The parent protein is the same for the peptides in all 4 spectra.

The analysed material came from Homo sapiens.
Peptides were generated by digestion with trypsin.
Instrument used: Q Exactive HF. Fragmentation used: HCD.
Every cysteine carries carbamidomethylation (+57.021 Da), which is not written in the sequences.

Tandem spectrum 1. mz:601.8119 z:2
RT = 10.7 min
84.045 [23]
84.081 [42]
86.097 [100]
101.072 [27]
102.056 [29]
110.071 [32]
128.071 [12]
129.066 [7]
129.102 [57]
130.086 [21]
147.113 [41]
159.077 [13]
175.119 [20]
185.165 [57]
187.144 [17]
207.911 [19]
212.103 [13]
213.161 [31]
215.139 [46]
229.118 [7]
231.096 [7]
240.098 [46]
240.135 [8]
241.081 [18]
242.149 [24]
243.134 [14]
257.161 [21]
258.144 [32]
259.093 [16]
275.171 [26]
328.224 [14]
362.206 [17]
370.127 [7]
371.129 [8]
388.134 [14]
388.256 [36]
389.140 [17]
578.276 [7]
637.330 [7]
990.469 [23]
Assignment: VLESHFQSQK
Match probability: 99%
Ions assigned:
imm. E-H2O 84.05
imm. K-NH3 84.08
imm. L/I 86.10
imm. Q 101.07
imm. E 102.06
imm. H 110.07
y1-H2O 129.10
y1-NH3 130.09
y1 147.11
a2 185.17
b2 213.16
y2-H2O 257.16
y2-NH3 258.14
y2 275.17
y3 362.21
y5 637.33
y8 990.47

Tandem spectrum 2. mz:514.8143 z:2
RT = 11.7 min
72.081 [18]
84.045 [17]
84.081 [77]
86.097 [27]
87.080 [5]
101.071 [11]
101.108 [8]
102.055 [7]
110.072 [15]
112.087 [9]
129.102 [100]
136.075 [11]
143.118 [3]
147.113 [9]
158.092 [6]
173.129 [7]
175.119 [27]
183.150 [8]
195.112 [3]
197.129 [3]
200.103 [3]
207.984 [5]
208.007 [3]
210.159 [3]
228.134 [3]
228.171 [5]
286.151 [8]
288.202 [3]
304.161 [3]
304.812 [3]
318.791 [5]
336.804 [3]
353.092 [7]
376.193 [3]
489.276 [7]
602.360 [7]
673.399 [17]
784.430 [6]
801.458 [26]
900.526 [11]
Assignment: KVQALLNSR
Match probability: 99%
Ions assigned:
imm. V 72.08
imm. Q-NH3 84.05
imm. K-NH3 84.08
imm. L/I 86.10
imm. Q 101.07
a1 101.11
imm. R-NH3 112.09
y1-NH3 158.09
y1 175.12
b2-H2O 210.16
b2 228.17
y3 376.19
y4 489.28
y5 602.36
y6 673.40
y7-NH3 784.43
y7 801.46
y8 900.53

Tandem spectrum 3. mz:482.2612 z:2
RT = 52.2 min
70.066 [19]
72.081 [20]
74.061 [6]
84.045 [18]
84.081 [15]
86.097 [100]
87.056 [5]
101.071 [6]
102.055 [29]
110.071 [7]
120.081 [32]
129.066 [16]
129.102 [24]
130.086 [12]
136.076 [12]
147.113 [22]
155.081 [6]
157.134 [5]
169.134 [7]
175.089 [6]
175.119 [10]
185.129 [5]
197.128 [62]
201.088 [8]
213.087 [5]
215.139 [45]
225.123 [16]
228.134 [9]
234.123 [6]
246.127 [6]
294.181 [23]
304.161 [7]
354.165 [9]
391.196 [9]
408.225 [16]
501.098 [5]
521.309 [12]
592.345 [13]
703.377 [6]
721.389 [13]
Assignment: EIEALNFK
Match probability: 99%
Ions assigned:
imm. E-H2O 84.05
imm. K-NH3 84.08
imm. L/I 86.10
imm. N 87.06
a1 102.06
imm. F 120.08
y1-H2O 129.10
y1-NH3 130.09
y1 147.11
int(AL-CO) 157.13
int(AL) 185.13
int(EA) 201.09
a2 215.14
b2-H2O 225.12
int(LN) 228.13
y2 294.18
b3-H2O 354.17
y3-NH3 391.20
y3 408.23
y4 521.31
y5 592.35
y6-H2O 703.38
y6 721.39

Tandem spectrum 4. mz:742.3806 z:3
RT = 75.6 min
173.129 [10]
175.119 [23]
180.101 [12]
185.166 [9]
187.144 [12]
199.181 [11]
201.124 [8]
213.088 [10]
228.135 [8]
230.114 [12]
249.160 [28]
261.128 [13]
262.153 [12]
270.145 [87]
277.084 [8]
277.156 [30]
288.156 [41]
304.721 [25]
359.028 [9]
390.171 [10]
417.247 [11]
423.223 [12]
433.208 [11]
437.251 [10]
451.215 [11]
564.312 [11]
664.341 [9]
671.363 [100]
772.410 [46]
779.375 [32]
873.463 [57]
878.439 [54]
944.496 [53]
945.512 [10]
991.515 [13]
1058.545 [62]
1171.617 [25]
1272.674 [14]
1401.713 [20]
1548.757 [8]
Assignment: SSLYLLM(+15.99)ETLNATTPHYVR
Match probability: 99%
Ions assigned:
int(SL-CO) 173.13
y1 175.12
int(SL) 201.12
int(LN) 228.14
int(LY-CO) 249.16
int(LM(+15.99)) 261.13
b3-H2O 270.15
int(M(+15.99)E) 277.08
int(LY) 277.16
b3 288.16
int(LM(+15.99)E) 390.17
a4 423.22
b4-H2O 433.21
y3 437.25
b4 451.22
b5 564.31
y5 671.36
y6 772.41
y7 873.46
y8 944.50
y9 1058.55
y10 1171.62
y11 1272.67
y12 1401.71
y13 1548.76

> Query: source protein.
Unconventional myosin-Vc (MYO5C, Q9NQX4).